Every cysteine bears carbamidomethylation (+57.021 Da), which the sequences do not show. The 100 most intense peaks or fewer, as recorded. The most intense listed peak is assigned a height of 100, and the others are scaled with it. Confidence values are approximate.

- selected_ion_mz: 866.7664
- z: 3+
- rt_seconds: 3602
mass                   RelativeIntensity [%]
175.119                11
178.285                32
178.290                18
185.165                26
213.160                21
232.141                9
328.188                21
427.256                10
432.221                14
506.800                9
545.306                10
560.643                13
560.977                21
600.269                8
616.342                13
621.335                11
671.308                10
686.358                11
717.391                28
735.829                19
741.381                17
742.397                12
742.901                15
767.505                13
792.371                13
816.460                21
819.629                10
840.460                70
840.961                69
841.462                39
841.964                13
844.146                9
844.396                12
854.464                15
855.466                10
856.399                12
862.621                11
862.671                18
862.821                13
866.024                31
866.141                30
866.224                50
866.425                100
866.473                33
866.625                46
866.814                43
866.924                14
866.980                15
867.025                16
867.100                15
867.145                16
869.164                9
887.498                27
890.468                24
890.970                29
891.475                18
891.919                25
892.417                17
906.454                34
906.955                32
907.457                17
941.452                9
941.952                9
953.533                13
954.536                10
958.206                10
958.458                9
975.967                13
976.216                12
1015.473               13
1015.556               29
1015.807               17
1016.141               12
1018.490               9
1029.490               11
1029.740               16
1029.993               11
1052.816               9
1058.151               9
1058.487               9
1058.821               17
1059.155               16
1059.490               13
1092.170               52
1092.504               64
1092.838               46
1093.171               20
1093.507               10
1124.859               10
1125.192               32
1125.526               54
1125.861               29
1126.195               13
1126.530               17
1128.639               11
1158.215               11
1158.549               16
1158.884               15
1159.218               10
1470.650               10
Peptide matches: {"ERQEQQE(me)QEAAELQAVTAIAEGR": 0.25, "ERQEQQEQE(me)AAELQAVTAIAEGR": 0.25, "E(me)RQEQQEQEAAELQAVTAIAEGR": 0.15, "ERQE(me)QQEQEAAELQAVTAIAEGR": 0.15}
These differ only in where the modification sits.
Explained peaks under the best match: 175.119 [y1] | 232.141 [y2] | 432.221 [y4] | 545.306 [y5] | 616.342 [y6] | 717.391 [y7] | 816.460 [y8] | 887.498 [y9] | 1015.556 [y10] | 1128.639 [y11] | 671.308 [b5] | 600.269 [b9^2] | 1470.650 [b12] | 735.829 [b12^2] | 792.371 [b13^2] | 856.399 [b14^2] | 891.919 [b15^2] | 941.452 [b16^2] | 1018.490 [b18-H2O^2] | 892.417 [b15^2 isotope] | 941.952 [b16^2 isotope]

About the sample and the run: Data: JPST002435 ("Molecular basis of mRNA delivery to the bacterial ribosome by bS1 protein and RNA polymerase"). The sample material stems from Escherichia coli. The proteins had been digested by trypsin. Data were collected with HCD fragmentation on Orbitrap Fusion Lumos.